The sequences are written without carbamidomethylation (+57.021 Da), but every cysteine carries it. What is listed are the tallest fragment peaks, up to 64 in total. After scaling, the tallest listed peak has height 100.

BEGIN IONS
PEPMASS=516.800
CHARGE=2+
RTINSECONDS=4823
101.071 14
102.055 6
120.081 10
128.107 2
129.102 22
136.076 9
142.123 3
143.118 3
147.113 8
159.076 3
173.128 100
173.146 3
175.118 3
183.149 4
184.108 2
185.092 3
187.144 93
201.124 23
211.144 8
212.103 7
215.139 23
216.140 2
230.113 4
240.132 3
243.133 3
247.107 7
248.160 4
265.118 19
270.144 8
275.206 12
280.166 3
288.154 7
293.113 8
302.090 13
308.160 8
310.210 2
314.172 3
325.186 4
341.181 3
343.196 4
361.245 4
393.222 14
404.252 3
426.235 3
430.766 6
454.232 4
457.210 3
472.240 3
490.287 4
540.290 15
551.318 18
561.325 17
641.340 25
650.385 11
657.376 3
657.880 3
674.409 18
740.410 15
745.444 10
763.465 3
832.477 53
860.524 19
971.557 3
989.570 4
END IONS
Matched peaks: {"147.113": "y1", "248.160": "y2", "361.245": "y3", "490.287": "y4", "561.325": "y5", "674.409": "y6", "745.444": "y7", "832.477": "y8", "201.124": "b2", "288.154": "b3", "129.102": "y1-18", "657.376": "y6-17", "270.144": "b3-18", "341.181": "b4-18", "173.128": "a2", "314.172": "int. LAE", "102.055": "immonium E"}
Top hit: SLSALAELTK
Confidence in the match: 0.99
Modifications: none; Molecular formula: C45H81N11O16; Backbone bonds with an ion: 8 of 9; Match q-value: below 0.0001; Precursor neutral mass: 1031.585 Da; Order not fixed by the main ion series: S1-L2
Likely also present: TLQTIEPLVFEKK, charge 3, m/z 515.97; its peaks: b2 215.139, y2 275.206, b3 343.196, y3 404.252, y4 551.318, y5 650.385, y7 860.524, y8 989.570

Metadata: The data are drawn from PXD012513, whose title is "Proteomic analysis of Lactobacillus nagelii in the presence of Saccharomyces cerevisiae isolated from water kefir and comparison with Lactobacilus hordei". Digestion protease: trypsin. Fragmentation: HCD; instrument: Q Exactive HF.